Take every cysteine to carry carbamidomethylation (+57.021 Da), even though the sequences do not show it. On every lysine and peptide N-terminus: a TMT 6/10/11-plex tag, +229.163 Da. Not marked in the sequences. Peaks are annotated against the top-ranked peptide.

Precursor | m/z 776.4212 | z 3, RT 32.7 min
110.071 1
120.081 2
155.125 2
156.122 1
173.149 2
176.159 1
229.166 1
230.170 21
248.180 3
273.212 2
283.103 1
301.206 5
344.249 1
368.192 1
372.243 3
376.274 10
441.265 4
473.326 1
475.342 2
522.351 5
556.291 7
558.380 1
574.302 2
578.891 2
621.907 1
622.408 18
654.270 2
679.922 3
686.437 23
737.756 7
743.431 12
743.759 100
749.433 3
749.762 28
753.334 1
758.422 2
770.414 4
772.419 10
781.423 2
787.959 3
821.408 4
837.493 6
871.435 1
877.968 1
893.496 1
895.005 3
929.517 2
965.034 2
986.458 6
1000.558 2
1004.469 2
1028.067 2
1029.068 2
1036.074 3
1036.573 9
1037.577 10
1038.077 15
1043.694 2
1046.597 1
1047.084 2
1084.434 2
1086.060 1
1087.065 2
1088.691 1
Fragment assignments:
230.170	intact tag
273.212	a1
301.206	b1
344.249	a2
372.243	b2
376.274	y1
441.265	b3-H3PO4
475.342	y2
522.351	y5^2
556.291	b4-H3PO4
558.380	int SLK
578.891	y6^2
622.408	y7^2
654.270	b4
679.922	y8^2
686.437	y4
743.759	p-H3PO4^3
753.334	b5
770.414	p-H2O^3
772.419	b11-H3PO4^2
787.959	y10^2
821.408	b11^2
837.493	y11^2
871.435	b7-H3PO4
877.968	b13-H3PO4^2
895.005	y12^2
929.517	y13-H3PO4^2
965.034	y14-H3PO4^2
986.458	b8-H3PO4
1043.694	y5
1084.434	b8
Assignment: AAS[Phospho]DVSEDSLKPNVK - near certain
Elemental formula: C89[13C]12H171N21[15N]3O35P; Calculated monoisotopic mass: 2326.2390 Da; Intensity explained: 66%; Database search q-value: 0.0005; Source protein: Exosome complex component 10 (exosc10, F1Q5Q7); Stretches of unproven order: S6-E7, P12-N13

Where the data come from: The specimen is from Danio rerio. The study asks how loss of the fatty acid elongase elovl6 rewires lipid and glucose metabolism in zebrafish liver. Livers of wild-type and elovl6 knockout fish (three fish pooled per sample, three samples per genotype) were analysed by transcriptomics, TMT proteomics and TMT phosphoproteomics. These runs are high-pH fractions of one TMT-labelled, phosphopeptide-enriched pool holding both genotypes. Sample conditions: material: liver; extract: IMAC phosphopeptide enrichment; tmt mix: wild type and elovl6 knockout livers. Digestion of the proteins employed trypsin. How were the spectra acquired? On Q Exactive Plus, using HCD.